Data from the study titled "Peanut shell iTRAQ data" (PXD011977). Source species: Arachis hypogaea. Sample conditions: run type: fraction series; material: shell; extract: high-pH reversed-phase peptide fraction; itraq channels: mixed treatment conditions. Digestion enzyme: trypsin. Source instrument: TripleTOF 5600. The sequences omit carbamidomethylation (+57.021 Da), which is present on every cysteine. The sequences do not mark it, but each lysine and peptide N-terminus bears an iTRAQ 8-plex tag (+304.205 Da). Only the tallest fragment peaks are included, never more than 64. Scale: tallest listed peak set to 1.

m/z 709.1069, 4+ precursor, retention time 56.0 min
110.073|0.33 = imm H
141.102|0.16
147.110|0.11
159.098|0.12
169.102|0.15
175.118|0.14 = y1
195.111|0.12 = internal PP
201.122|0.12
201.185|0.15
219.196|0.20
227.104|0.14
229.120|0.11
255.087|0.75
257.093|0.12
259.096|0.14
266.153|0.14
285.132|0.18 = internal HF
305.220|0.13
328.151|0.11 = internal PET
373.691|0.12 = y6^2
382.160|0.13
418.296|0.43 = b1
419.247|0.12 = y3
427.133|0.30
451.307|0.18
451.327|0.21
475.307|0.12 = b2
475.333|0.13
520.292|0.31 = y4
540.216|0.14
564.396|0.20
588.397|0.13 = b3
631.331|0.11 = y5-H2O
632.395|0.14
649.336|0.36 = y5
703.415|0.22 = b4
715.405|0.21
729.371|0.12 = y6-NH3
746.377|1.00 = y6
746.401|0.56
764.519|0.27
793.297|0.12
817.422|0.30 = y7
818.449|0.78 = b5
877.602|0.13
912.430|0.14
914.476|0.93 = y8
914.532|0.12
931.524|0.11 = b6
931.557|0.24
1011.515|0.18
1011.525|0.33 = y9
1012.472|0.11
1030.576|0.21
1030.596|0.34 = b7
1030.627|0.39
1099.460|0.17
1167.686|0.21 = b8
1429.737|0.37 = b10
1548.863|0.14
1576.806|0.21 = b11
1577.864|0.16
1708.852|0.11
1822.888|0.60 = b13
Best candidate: LGIDDLVHFDFMDPPAPETLMR 0.99
Elemental formula: C121[13C]7H197N30[15N]O37S2
Calculated mass: 2832.4133 Da
Precursor error: -5.2 ppm
Cleavages seen: 18 of 21
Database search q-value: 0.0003
Precursor neutral mass: 2832.398 Da